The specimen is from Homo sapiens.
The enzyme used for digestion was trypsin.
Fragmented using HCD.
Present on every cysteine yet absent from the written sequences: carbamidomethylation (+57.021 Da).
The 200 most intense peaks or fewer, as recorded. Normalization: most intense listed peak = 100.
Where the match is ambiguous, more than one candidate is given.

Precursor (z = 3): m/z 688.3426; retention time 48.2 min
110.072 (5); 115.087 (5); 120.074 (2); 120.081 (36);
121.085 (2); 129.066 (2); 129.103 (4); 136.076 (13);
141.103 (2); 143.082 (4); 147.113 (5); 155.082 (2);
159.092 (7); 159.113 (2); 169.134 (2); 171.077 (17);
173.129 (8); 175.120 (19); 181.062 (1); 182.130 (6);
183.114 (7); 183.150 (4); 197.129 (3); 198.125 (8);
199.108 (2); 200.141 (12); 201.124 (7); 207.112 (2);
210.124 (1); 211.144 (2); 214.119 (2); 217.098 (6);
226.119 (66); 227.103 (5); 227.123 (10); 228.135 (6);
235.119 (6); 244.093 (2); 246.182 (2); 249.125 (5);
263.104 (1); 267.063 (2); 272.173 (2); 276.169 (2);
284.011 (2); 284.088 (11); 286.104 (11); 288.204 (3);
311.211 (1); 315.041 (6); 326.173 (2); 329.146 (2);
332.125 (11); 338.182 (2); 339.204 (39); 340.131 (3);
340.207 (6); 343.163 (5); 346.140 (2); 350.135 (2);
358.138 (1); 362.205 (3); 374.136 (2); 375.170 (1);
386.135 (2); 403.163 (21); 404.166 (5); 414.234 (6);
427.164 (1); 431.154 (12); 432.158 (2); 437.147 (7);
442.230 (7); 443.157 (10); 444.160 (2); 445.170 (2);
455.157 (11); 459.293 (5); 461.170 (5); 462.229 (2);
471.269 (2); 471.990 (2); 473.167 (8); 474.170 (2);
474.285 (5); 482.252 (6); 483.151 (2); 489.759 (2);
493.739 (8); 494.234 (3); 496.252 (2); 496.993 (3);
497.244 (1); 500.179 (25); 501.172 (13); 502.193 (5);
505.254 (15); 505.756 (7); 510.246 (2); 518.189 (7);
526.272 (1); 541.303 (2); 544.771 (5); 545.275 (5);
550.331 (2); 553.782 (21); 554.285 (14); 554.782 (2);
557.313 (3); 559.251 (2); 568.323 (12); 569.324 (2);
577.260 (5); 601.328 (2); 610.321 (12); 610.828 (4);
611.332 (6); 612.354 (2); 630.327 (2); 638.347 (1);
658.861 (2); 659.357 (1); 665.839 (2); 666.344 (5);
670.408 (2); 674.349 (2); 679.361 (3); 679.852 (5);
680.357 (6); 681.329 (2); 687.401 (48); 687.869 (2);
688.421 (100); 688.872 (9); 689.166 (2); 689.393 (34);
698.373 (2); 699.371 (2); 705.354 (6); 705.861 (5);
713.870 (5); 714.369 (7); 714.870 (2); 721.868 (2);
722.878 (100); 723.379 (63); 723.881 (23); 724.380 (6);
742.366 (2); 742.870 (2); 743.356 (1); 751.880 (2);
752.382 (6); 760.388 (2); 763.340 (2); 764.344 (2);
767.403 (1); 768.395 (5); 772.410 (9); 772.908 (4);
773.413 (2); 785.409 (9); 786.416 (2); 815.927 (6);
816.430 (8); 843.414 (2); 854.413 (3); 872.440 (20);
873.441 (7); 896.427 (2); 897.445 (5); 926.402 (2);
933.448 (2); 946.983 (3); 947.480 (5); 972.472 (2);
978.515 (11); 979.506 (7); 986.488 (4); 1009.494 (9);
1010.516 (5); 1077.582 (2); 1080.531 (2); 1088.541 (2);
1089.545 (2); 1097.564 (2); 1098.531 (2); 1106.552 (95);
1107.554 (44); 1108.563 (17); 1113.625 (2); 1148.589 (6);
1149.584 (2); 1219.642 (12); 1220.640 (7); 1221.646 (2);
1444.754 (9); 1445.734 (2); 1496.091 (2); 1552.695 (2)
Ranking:
#1 (ac)-QDFSVPQLPHSSSHWLR (confidence 0.99)
Monoisotopic mass: 2062.0021 Da
Precursor error: +1.9 ppm
Explained intensity: 55%
Bonds covered: 15 of 16
Species: Homo sapiens
Neutral mass: 2062.006 Da
Stretches of unproven order: S13-H14
Marked peaks: imm. H at 110.072, imm. F at 120.081, imm. F iso1 at 121.085, a1 at 143.082, imm. W at 159.092, int VP-CO at 169.134, b1 at 171.077, y1 at 175.120, int LP-CO at 183.150, int VP at 197.129, int PQ-CO at 198.125, int LP at 211.144, int PQ at 226.119, int PQ iso1 at 227.123, int PH at 235.119, int DF at 263.104, b2 at 286.104, y2 at 288.204, int DFS-H2O at 332.125, int PQL at 339.204, int PQL iso1 at 340.207, int DFS at 350.135, y3 at 474.285, y8-H2O++ at 496.252, b4-H2O at 502.193, y8++ at 505.254, y8++ iso1 at 505.756, y9-H2O++ at 544.771, y9-H2O++ iso1 at 545.275, y9++ at 553.782, y9++ iso1 at 554.285, y9++ iso2 at 554.782, y10++ at 610.321, y10++ iso1 at 610.828, y10++ iso2 at 611.332, y11-NH3++ at 665.839, y11++ at 674.349, y5-H2O at 680.357, y5 at 698.373, y5 iso1 at 699.371, y12-H2O++ at 713.870, y12-NH3++ at 714.369, y12-NH3++ iso1 at 714.870, y12++ at 722.878, y12++ iso1 at 723.379, y12++ iso2 at 723.881, y12++ iso3 at 724.380, y6-H2O at 767.403, y13++ at 772.410, y13++ iso1 at 772.908, y13++ iso2 at 773.413, y6 at 785.409, y6 iso1 at 786.416, y14++ at 815.927, y14++ iso1 at 816.430, y7 at 872.440, y7 iso1 at 873.441, y16++ at 946.983, y16++ iso1 at 947.480, y8 at 1009.494, y9-H2O at 1088.541, y9-H2O iso1 at 1089.545, y9 at 1106.552, y9 iso1 at 1107.554, y9 iso2 at 1108.563, y10 at 1219.642, y10 iso1 at 1220.640, y10 iso2 at 1221.646, y12 at 1444.754